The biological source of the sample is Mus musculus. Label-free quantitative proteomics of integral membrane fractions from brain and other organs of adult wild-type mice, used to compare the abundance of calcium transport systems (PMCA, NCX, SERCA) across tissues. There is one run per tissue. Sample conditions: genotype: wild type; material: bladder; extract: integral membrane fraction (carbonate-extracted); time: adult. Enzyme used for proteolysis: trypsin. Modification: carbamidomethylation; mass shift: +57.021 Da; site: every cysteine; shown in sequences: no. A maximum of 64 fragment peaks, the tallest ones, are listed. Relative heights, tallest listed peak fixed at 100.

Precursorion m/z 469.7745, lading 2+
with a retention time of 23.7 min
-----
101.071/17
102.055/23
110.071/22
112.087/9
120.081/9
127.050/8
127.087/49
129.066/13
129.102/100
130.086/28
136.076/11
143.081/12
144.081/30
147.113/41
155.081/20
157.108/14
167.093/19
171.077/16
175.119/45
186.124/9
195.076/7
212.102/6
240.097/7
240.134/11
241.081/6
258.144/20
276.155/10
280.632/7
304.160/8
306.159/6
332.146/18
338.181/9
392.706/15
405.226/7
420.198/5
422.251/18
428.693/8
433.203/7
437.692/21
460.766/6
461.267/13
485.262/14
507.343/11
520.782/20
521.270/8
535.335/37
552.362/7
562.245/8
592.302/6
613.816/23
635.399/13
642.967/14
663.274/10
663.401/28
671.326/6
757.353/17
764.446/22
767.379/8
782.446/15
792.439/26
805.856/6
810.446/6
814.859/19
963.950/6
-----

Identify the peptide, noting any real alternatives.
RPPALQEK, high, 99%

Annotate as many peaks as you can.
  101.071 Q immonium
  102.055 E immonium
  112.087 R-NH3 immonium
  129.102 y1-H2O
  130.086 y1-NH3
  147.113 y1
  258.144 y2-H2O
  276.155 y2
  405.226 b4-NH3
  422.251 b4
  460.766 precursor-H2O^2
  507.343 a5
  535.335 b5
  635.399 a6
  663.401 b6
  764.446 a7
  782.446 y7
  792.439 b7

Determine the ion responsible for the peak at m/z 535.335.
You are looking at b5 at m/z 535.335, which corresponds to the first 5 residues (RPPAL), charge 1+.

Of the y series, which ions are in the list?
y1, y2 and y7.